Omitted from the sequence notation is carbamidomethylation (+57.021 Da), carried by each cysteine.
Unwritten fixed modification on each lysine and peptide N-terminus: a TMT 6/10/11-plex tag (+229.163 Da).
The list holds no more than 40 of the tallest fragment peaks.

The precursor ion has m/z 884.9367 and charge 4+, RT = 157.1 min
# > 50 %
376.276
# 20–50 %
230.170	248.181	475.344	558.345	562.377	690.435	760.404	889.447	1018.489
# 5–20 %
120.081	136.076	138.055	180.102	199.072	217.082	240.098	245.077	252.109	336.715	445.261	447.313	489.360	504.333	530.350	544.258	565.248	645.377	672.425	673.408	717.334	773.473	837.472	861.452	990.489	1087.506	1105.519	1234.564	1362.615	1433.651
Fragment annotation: y1 +K at 376.28; y2 +V at 475.34; y3 +S at 562.38; y4 +Q at 690.44; y5 +M(ox) at 837.47; b2 +TN at 445.26; b3 +I at 558.35; b4 +S at 645.38; b5 +D at 760.40; b6 +E at 889.45; b7 +E at 1018.49; b8 +S at 1105.52; b9 +E at 1234.56; b10 +Q at 1362.62; b11 +A at 1433.65; y4-H2O at 672.43; y4-NH3 at 673.41; y4-H2O 2+ at 336.72; y5-CH4SO at 773.47; b8-H2O at 1087.51; a3 at 530.35; a6 at 861.45; a7 at 990.49; int ES-H2O at 199.07; int ES at 217.08; int DE at 245.08; int HN at 252.11; cleaved tag at 230.17
Interpretation: TNISDEESEQATEM(ox)LVHNAQNLM(ox)QSVK
Confidence: 0.99
Modifications: oxidation on M14 and oxidation on M23
Molecular formula: C140[13C]8H244N38[15N]2O55S2
Explained intensity: 84%
Cleavages seen: 15 of 26
Protein match: Vinculin (VCL, P18206)
Residues: 1077-1103
Measured neutral mass: 3535.718 Da
Order not fixed by the main ion series: T1-N2, T12-L22

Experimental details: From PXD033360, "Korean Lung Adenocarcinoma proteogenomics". Source species: Homo sapiens. The sample: material: lung tissue; clinical group: never-smoker lung adenocarcinoma without EGFR or ALK alteration; extract: tryptic peptides, high-pH reversed-phase fraction, global proteome; fraction: 1. Proteins were proteolysed with trypsin. Spectra from Q Exactive, fragmentation method HCD.